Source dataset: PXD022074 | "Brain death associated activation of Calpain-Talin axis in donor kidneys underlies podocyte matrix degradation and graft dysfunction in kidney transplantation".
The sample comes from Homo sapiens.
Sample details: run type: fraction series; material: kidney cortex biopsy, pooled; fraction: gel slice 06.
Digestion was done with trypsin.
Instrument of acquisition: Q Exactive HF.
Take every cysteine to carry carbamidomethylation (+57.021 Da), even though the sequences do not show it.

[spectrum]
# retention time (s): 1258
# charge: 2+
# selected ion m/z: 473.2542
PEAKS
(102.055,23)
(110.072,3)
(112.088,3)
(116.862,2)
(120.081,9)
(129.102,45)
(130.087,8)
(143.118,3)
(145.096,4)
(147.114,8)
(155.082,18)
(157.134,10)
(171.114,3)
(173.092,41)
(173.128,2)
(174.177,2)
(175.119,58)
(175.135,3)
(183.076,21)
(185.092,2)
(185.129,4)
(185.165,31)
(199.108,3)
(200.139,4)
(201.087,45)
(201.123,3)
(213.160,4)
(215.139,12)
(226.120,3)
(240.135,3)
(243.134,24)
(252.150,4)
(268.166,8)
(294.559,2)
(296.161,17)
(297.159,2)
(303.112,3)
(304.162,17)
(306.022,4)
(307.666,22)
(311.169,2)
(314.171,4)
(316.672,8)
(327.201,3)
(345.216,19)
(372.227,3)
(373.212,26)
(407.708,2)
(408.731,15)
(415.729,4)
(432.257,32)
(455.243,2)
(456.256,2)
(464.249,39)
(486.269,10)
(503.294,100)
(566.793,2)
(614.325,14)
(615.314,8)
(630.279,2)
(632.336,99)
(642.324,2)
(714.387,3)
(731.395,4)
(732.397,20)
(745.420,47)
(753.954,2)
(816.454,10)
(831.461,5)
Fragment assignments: 102.055 -> a(1); 112.088 -> immonium R-NH3; 157.134 -> internal-AL-CO; 173.092 -> a(2); 175.119 -> y(1); 183.076 -> b(2)-H2O; 185.129 -> internal-AL; 200.139 -> internal-AK; 201.087 -> b(2); 215.139 -> internal-LE-CO; 243.134 -> internal-LE; 252.150 -> y(4)++; 296.161 -> b(3)-H2O; 304.162 -> y(2); 307.666 -> y(5)-H2O++; 314.171 -> b(3); 316.672 -> y(5)++; 373.212 -> y(6)++; 408.731 -> y(7)++; 432.257 -> y(3); 464.249 -> precursor-H2O++; 486.269 -> y(4)-NH3; 503.294 -> y(4); 614.325 -> y(5)-H2O; 615.314 -> y(5)-NH3; 632.336 -> y(5); 745.420 -> y(6); 816.454 -> y(7)
Potential peptides:
1) EALEAKER (confident)
Formula: C39H68N12O15; Share of listed intensity explained: 74%; Backbone bonds with an ion: 7 of 7; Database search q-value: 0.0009; Taxon: Homo sapiens; Order taken from the database: none